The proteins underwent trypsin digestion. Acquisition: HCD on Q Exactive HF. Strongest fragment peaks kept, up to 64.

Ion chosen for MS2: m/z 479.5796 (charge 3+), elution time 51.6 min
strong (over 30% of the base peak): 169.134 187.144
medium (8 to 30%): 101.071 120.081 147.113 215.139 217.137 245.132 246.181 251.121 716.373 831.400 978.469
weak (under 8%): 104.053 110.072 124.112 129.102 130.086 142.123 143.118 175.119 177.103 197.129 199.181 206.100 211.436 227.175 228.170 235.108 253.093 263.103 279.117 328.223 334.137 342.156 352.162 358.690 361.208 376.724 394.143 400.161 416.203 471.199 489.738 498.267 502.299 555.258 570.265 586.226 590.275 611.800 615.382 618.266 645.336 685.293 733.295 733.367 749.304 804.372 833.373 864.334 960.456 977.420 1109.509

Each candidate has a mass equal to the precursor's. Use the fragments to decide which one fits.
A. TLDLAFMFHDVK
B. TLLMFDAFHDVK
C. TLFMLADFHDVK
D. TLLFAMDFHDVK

TLLMFDAFHDVK, candidate B.

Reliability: 99%
Labelled peaks:
mz,ion
104.053,imm(M)
110.072,imm(H)
120.081,imm(F)
129.102,y1-H2O
130.086,y1-NH3
147.113,y1
187.144,a2
197.129,b2-H2O
199.181,int. LL-CO
215.139,b2
217.137,int. LM-CO
227.175,int. LL
228.170,y2-H2O
235.108,int. FD-CO
245.132,int. LM
246.181,y2
251.121,int. MF-CO
253.093,int. HD
263.103,int. FD
279.117,int. MF
328.223,b3
334.137,int. FDA
352.162,int. HDV
358.690,y6++
361.208,y3
394.143,int. MFD
400.161,int. FHD
416.203,y7++
471.199,int. DAFH
489.738,y8++
498.267,y4
555.258,y9++
611.800,y10++
645.336,y5
716.373,y6
831.400,y7
960.456,y8-H2O
978.469,y8
1109.509,y9